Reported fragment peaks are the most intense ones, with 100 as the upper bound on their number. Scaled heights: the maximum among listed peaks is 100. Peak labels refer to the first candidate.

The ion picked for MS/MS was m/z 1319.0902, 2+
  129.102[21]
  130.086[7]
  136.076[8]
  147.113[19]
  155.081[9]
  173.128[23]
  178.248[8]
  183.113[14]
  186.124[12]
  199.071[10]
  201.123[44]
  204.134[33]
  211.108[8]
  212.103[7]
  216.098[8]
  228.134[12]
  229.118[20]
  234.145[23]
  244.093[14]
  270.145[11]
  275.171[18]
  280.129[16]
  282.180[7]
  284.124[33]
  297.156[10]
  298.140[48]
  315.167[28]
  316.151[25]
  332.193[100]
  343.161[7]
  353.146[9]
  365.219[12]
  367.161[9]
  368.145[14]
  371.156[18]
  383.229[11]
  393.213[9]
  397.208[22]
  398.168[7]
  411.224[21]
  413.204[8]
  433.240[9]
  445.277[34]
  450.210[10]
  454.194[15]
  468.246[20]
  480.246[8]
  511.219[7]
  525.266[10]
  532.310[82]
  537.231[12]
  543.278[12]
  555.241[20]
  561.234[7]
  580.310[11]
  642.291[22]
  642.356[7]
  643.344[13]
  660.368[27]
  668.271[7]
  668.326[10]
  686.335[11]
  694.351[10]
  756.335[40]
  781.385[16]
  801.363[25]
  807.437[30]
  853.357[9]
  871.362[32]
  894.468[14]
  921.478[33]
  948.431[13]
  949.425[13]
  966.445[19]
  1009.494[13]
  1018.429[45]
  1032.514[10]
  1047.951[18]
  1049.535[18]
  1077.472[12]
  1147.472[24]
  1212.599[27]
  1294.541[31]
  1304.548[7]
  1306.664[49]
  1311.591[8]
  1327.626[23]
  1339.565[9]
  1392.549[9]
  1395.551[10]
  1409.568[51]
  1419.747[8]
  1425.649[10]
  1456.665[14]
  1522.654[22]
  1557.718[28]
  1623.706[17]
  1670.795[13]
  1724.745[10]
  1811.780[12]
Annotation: 1409.568 (y11) | 298.140 (b3-H2O) | 1018.429 (y8) | 201.123 (a2) | 756.335 (y6) | 284.124 (internal-PGE) | 871.362 (y7) | 1294.541 (y10) | 315.167 (internal-SLN) | 316.151 (b3) | 1147.472 (y9) | 234.145 (y2) | 397.208 (y3) | 642.291 (y5) | 1522.654 (y12) | 411.224 (b4-H2O) | 129.102 (y1-H2O) | 229.118 (b2) | 468.246 (y4) | 147.113 (y1) | 371.156 (internal-PGES) | 1047.951 (y18 2+) | 1623.706 (y13) | 1811.780 (y15) | 543.278 (b5) | 525.266 (b5-H2O) | 297.156 (internal-SLN-H2O) | 1724.745 (y14) | 853.357 (y7-H2O) | 1392.549 (y11-NH3) | 136.076 (immonium Y) | 211.108 (b2-H2O) | 398.168 (internal-NPGE) | 130.086 (y1-NH3)
First choice: EVSLNPGESTTIDFEFDNC[+71.0371]AYSK, probability 90%
Modifications: propionamide on C19
Error: +2.7 ppm
Explained intensity: 40%
Bonds covered: 18 of 22
Measured neutral mass: 2636.166 Da
Residues the ladder does not order: E1-V2, L4-N5, P6-E8

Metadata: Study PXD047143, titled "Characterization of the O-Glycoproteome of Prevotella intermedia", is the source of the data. Source species: Prevotella intermedia ATCC 25611 = DSM 20706. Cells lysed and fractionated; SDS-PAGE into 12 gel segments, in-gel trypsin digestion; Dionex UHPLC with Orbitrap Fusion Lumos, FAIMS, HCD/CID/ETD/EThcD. Recorded for this sample: strain: ATCC 25611. The digest was prepared with trypsin. The mass spectrometer used for acquisition was Orbitrap Fusion Lumos.